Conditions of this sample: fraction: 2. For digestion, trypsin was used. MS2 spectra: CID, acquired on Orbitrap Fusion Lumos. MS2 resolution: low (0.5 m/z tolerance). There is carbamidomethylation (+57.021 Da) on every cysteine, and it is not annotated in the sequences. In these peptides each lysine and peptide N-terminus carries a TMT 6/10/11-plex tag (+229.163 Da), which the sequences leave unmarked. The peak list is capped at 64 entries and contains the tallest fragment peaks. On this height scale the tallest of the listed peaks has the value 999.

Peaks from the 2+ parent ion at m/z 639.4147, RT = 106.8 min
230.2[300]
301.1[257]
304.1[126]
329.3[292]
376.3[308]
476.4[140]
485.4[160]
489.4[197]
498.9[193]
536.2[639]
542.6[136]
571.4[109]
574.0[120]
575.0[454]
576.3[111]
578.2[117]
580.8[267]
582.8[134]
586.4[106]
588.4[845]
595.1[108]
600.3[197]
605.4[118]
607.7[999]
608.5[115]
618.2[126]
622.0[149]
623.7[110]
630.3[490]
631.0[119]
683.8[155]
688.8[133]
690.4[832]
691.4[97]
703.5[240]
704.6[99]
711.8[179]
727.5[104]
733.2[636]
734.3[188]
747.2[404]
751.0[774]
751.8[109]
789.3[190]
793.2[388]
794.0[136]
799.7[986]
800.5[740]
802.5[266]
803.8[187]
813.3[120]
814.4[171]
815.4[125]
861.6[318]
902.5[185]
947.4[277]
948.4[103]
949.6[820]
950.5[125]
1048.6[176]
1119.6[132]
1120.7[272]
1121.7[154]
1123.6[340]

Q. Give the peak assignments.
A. 376.3 is y1+; 489.4 is y2+; 588.4 is y3+; 703.5 is y4+; 802.5 is y5+; 949.6 is y6+; 329.3 is b1+; 476.4 is b2+; 690.4 is b4+; 789.3 is b5+; 902.5 is b6+; 571.4 is y3-NH3+; 630.3 is parent-H2O++; 691.4 is b4+ 13C; 704.6 is y4+ 13C; 950.5 is y6+ 13C

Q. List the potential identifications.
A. {"VFVDVLK": 0.99}

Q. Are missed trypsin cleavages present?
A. No site was missed.

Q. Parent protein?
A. FYVE, RhoGEF and PH domain-containing protein 6 (FGD6, Q6ZV73), residues 885 to 891.

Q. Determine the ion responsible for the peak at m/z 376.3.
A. The identity of the m/z 376.3 peak is y1+: the last residue (K), charge 1+.

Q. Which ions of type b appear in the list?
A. b1, b2, b4, b5 and b6.